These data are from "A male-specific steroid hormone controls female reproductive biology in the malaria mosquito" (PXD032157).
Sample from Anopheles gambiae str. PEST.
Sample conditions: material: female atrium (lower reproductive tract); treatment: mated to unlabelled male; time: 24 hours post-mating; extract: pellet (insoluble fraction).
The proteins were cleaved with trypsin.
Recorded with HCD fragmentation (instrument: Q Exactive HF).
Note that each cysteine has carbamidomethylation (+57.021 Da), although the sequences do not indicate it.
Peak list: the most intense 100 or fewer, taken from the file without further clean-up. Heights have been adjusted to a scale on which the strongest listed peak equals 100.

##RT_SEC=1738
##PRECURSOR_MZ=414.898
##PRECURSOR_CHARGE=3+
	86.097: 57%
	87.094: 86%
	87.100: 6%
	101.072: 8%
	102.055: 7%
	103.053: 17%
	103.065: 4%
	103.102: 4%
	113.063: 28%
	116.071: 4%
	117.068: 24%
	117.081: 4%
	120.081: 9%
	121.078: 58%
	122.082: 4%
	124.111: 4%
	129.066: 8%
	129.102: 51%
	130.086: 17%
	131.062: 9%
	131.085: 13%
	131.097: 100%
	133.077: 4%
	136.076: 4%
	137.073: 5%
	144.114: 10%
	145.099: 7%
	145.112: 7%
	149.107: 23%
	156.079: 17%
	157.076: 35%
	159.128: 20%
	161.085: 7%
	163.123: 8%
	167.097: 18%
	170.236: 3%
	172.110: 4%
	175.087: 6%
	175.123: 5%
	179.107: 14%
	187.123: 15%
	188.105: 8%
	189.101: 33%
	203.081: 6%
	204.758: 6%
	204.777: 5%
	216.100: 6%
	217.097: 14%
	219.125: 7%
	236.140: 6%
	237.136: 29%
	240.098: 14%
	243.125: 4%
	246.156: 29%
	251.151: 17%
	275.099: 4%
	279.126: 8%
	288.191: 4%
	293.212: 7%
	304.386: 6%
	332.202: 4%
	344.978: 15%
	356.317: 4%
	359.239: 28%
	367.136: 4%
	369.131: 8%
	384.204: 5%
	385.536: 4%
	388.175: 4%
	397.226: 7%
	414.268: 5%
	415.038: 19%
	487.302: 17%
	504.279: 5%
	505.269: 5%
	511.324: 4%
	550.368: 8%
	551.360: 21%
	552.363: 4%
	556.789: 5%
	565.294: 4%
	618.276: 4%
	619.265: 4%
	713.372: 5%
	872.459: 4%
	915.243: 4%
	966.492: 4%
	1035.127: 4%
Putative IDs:
* IKEQEQQIGR(+14.02) (tentative, 40%)
Measured neutral mass: 1241.672 Da
Assignments:
86.10,L/I immonium
246.16,y2
359.24,y3
487.30,y4
101.07,Q immonium
102.06,E immonium
87.10,L/I immonium M+1
556.79,y9-NH3²⁺
172.11,y1-NH3
872.46,y7
565.29,y9²⁺